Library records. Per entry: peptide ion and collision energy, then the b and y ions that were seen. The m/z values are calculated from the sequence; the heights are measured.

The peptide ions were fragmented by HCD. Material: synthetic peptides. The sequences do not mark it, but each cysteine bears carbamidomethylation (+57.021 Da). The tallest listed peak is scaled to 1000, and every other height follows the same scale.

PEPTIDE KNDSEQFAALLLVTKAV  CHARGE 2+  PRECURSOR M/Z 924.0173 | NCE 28
118.086,49 <y1>;
317.218,223 <y3>;
358.172,123 <b3>;
418.266,329 <y4>;
517.334,130 <y5>;
552.770,175 <b10++>;
574.247,74 <b5>;
609.312,339 <b11++>;
630.419,80 <y6>;
665.854,171 <b12++>;
715.388,98 <b13++>;
743.503,67 <y7>;
765.912,183 <b14++>;
849.374,95 <b7>;
865.478,1000 <b16++>;
920.411,102 <b8>;
991.448,138 <b9>;
1104.532,230 <b10>;
1217.616,165 <b11>;
1330.700,183 <b12>;
1429.769,159 <b13>

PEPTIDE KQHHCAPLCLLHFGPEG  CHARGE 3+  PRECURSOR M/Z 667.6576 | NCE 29
205.082,29 <y2>;
257.161,68 <b2>;
266.143,51 <b4++>;
302.135,549 <y3>;
346.158,206 <b5++>;
359.156,263 <y4>;
381.677,1000 <b6++>;
394.220,174 <b3>;
430.203,471 <b7++>;
486.745,537 <b8++>;
506.225,268 <y5>;
515.245,54 <y9++>;
531.279,181 <b4>;
566.761,364 <b9++>;
571.787,25 <y10++>;
620.313,447 <y11++>;
623.303,327 <b10++>;
643.283,386 <y6>;
655.832,47 <y12++>;
679.845,238 <b11++>;
691.309,92 <b5>;
748.374,322 <b12++>;
756.367,232 <y7>;
762.346,573 <b6>;
804.377,130 <y14++>;
821.908,150 <b13++>;
850.419,438 <b14++>;
869.452,248 <y8>;
872.906,100 <y15++>;
963.467,45 <b16++>;
972.483,90 <b8>;
1029.482,428 <y9>;
1142.566,116 <y10>;
1239.619,257 <y11>;
1310.656,37 <y12>;
1358.682,57 <b11>

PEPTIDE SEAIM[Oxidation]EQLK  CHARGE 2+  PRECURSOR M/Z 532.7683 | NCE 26
147.113,88 <y1>;
217.082,752 <b2>;
260.197,57 <y2>;
288.119,425 <b3>;
332.670,19 <y5++>;
388.255,37 <y3>;
389.212,84 <y6++>;
401.203,57 <b4>;
424.731,201 <y7++>;
489.252,19 <y8++>;
517.298,150 <y4>;
548.238,18 <b5>;
664.333,619 <y5>;
677.281,10 <b6>;
777.417,381 <y6>;
805.340,20 <b7>;
848.455,1000 <y7>;
918.424,22 <b8>;
977.497,11 <y8>

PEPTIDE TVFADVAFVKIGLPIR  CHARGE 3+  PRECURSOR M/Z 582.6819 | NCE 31
175.119,60 <y1>;
201.123,328 <b2>;
348.192,40 <b3>;
385.256,100 <y3>;
398.774,29 <y7++>;
448.308,17 <y8++>;
498.340,44 <y4>;
521.842,53 <y9++>;
555.361,264 <y5>;
557.361,124 <y10++>;
606.895,142 <y11++>;
664.408,205 <y12++>;
668.445,248 <y6>;
699.927,284 <y13++>;
773.461,1000 <y14++>;
796.540,316 <y7>;
822.995,13 <y15++>;
895.609,204 <y8>;
1042.677,183 <y9>;
1113.714,157 <y10>;
1212.783,9 <y11>;
1327.810,9 <y12>

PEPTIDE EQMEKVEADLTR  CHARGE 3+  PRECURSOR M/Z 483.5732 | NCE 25
175.119,63 <y1>;
258.108,74 <b2>;
276.167,188 <y2>;
288.161,77 <y5++>;
389.251,241 <y3>;
466.264,347 <y8++>;
504.278,472 <y4>;
530.785,325 <y9++>;
575.315,585 <y5>;
596.306,1000 <y10++>;
660.335,24 <y11++>;
704.357,336 <y6>;
745.355,21 <b6>;
803.426,210 <y7>

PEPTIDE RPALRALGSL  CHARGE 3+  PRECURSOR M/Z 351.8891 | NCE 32
132.102,1000 <y1>;
219.134,147 <y2>;
254.161,47 <b2>;
297.695,594 <b5++>;
325.198,152 <b3>;
333.214,395 <b6++>;
389.756,156 <b7++>;
418.267,968 <b8++>;
438.282,121 <b4>;
461.783,391 <b9++>;
835.526,211 <b8>

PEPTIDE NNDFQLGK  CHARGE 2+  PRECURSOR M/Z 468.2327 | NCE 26
147.113,197 <y1>;
204.134,944 <y2>;
229.093,331 <b2>;
317.218,578 <y3>;
344.120,154 <b3>;
354.190,12 <y6++>;
411.211,18 <y7++>;
445.277,304 <y4>;
491.188,62 <b4>;
592.345,677 <y5>;
707.372,1000 <y6>;
732.331,22 <b6>;
821.415,294 <y7>

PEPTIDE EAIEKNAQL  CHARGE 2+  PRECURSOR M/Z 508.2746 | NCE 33
132.102,961 <y1>;
201.087,822 <b2>;
260.160,182 <y2>;
287.171,92 <y5++>;
443.214,412 <b4>;
573.336,596 <y5>;
685.352,789 <b6>;
702.378,1000 <y6>;
756.389,296 <b7>;
815.462,379 <y7>

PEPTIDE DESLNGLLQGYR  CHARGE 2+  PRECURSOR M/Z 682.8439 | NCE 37
175.119,223 <y1>;
245.077,723 <b2>;
332.109,318 <b3>;
338.182,39 <y2>;
395.204,304 <y3>;
523.262,309 <y4>;
636.346,574 <y5>;
749.430,148 <y6>;
806.452,721 <y7>;
920.495,1000 <y8>;
1033.579,190 <y9>;
1120.611,236 <y10>

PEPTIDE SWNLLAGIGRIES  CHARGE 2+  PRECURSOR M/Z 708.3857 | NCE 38
106.050,24 <y1>;
235.092,13 <y2>;
274.119,830 <b2>;
348.177,17 <y3>;
388.162,593 <b3>;
501.246,188 <b4>;
504.278,51 <y4>;
561.299,294 <y5>;
614.330,22 <b5>;
674.383,95 <y6>;
685.367,15 <b6>;
731.405,706 <y7>;
742.388,9 <b7>;
802.442,1000 <y8>;
915.526,629 <y9>;
1028.610,172 <y10>;
1068.595,31 <b10>;
1142.653,208 <y11>

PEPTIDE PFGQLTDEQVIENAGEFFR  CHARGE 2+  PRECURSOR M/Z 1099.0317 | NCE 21
175.119,330 <y1>;
322.187,154 <y2>;
430.208,298 <b4>;
469.256,360 <y3>;
543.293,445 <b5>;
644.340,226 <b6>;
655.320,411 <y5>;
655.330,411 <y11++>;
726.357,180 <y6>;
759.367,333 <b7>;
840.400,360 <y7>;
888.410,149 <b8>;
969.442,764 <y8>;
976.971,141 <y17++>;
1016.468,128 <b9>;
1050.505,178 <y18++>;
1082.526,1000 <y9>;
1115.537,507 <b10>;
1181.595,248 <y10>;
1228.621,394 <b11>;
1309.654,258 <y11>;
1438.696,252 <y12>;
1553.723,158 <y13>;
1654.771,309 <y14>

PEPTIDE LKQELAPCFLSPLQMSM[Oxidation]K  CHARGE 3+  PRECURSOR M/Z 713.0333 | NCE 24
147.113,131 <y1>;
381.180,49 <y3>;
425.712,493 <y7++>;
469.228,308 <y8++>;
470.750,113 <b8++>;
499.287,63 <b4>;
512.221,97 <y4>;
544.284,271 <b9++>;
599.304,126 <y10++>;
600.826,189 <b10++>;
612.372,169 <b5>;
640.279,102 <y5>;
644.342,240 <b11++>;
683.409,438 <b6>;
727.846,652 <y12++>;
749.410,55 <b13++>;
753.363,66 <y6>;
763.364,106 <y13++>;
850.416,1000 <y7>;
937.448,761 <y8>;
940.492,135 <b8>;
1050.532,187 <y9>;
1087.560,245 <b9>;
1197.601,130 <y10>;
1200.645,123 <b10>;
1287.677,118 <b11>